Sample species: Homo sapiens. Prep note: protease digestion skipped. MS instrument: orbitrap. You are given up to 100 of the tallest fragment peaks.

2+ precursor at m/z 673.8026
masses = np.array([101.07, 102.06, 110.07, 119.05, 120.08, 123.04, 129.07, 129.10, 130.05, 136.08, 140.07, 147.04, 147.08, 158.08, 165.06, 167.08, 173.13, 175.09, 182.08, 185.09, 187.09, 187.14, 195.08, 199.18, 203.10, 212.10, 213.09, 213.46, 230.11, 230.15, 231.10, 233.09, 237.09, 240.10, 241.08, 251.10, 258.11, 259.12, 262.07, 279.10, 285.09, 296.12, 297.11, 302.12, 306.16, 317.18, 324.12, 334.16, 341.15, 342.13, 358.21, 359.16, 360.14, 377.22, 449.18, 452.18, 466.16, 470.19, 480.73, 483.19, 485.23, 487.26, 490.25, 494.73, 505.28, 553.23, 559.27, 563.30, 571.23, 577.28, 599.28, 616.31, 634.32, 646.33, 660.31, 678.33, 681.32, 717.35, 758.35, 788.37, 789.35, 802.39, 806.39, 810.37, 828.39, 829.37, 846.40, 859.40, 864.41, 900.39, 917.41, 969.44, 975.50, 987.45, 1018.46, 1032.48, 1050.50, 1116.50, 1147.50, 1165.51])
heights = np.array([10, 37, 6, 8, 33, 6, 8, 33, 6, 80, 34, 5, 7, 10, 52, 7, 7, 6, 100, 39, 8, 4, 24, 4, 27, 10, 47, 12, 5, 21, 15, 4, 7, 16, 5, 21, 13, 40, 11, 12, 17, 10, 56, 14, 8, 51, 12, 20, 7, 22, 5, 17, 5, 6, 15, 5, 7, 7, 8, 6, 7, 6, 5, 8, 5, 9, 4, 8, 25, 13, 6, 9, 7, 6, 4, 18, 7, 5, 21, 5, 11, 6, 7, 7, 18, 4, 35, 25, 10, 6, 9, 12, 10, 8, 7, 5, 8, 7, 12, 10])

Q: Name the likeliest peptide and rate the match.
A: {"ETEQTKFWDY": "99%"}

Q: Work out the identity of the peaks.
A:
y1	182.08
imm Y	136.08
y2	297.11
b2-H2O	213.09
a1	102.06
b7-H2O	846.40
imm F	120.08
a2	203.10
b5-H2O	571.23
y6	859.40
b3-H2O	342.13
y5	758.35
internal TK	230.15
internal FW	334.16
internal TEQ	359.16
internal EQ-H2O	240.10
b2	231.10
internal FWD	449.18
internal WD	302.12
internal KFWD	577.28
internal EQ	258.11
b9-H2O	1147.50
y7-H2O	969.44
y2-H2O	279.10
b7	864.41
imm Q	101.07
internal QT-H2O	212.10
b9	1165.51
internal TKFW	563.30
y7	987.45
internal FW-CO	306.16
b8	1050.50
b4-H2O	470.19
y8	1116.50
internal TEQ-H2O	341.15
y7-H2O++	485.23
internal TKF	377.22
y3	483.19
b8-H2O	1032.48
internal QT	230.11
internal QTKF	505.28
b6	717.35
internal QTK	358.21
b3	360.14

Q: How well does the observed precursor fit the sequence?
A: The m/z calculates to 673.7986, so the error is +5.9 ppm.

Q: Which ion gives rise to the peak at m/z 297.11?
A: The peak at m/z 297.11 comes from y2, that is, the last 2 residues (DY), charge 1+.